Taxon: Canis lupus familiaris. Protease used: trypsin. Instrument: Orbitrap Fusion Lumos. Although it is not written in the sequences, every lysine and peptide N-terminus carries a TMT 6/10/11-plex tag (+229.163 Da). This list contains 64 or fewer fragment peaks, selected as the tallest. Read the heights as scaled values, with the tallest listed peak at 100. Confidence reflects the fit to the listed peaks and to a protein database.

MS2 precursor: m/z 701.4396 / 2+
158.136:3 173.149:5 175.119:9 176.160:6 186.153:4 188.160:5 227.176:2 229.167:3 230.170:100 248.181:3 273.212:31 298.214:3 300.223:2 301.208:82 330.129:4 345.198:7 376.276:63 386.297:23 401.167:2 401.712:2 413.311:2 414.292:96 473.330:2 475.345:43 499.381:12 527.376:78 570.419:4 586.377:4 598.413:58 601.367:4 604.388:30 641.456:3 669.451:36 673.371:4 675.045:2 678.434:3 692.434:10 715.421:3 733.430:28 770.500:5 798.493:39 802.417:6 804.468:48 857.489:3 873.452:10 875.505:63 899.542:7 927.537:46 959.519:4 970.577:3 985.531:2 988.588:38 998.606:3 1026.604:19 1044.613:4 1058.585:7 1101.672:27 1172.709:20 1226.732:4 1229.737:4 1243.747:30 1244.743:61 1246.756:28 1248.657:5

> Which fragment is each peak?
  376.276 y1
  475.345 y2
  604.388 y3
  733.430 y4
  804.468 y5
  875.505 y6
  988.588 y7
  1101.672 y8
  301.208 b1
  414.292 b2
  527.376 b3
  598.413 b4
  669.451 b5
  798.493 b6
  927.537 b7
  1026.604 b8
  586.377 y3-H2O
  715.421 y4-H2O
  857.489 y6-H2O
  970.577 y7-H2O
  273.212 a1
  386.297 a2
  499.381 a3
  570.419 a4
  641.456 a5
  770.500 a6
  899.542 a7
  998.606 a8
  692.434 precursor-H2O^2
  227.176 int LL
  298.214 int LLA
  330.129 int AEE
  401.167 int AAEE
  230.170 tag ion

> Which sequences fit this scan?
ALLAAEEVK 99%

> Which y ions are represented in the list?
y1, y2, y3, y4, y5, y6, y7 and y8.